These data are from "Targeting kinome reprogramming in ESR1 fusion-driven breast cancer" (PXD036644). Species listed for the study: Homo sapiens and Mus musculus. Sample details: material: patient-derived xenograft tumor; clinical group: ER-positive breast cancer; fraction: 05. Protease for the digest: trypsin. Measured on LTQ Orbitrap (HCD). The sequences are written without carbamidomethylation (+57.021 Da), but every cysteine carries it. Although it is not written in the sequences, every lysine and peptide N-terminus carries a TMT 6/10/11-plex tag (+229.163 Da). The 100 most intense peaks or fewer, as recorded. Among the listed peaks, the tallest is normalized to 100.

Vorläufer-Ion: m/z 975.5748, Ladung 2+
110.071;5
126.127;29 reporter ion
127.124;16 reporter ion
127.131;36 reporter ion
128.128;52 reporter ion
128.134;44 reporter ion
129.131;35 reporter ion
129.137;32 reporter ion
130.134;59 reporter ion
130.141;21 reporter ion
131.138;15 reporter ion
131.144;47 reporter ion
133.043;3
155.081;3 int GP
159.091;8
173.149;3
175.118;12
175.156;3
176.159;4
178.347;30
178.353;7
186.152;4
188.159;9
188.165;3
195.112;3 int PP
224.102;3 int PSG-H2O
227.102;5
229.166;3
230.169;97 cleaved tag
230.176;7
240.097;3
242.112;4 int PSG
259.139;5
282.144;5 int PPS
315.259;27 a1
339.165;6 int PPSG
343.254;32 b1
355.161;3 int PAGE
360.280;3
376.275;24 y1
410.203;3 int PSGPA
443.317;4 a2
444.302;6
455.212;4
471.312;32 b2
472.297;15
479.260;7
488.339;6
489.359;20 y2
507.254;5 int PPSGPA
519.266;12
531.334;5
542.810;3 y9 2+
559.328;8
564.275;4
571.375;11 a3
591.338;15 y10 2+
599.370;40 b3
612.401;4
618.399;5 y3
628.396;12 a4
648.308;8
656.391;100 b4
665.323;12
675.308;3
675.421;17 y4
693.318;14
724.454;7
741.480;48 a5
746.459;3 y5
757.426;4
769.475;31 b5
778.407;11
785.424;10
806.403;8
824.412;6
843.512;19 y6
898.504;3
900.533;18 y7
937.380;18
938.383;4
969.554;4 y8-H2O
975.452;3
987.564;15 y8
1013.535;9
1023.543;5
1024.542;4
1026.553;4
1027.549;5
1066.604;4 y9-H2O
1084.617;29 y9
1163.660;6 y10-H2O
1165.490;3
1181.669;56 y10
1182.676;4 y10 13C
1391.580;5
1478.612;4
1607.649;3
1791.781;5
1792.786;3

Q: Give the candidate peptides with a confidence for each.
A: LQQGIPPSGPAGELK, almost certain, 99%

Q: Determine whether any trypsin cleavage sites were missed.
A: None present.

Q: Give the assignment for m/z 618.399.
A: The ion y3 gives the peak at m/z 618.399; it corresponds to the last 3 residues (ELK), charge 1+.

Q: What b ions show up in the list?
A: b1, b2, b3, b4 and b5.

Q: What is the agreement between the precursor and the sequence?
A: Taking 975.5749 as the calculated m/z, the error equals -0.1 ppm.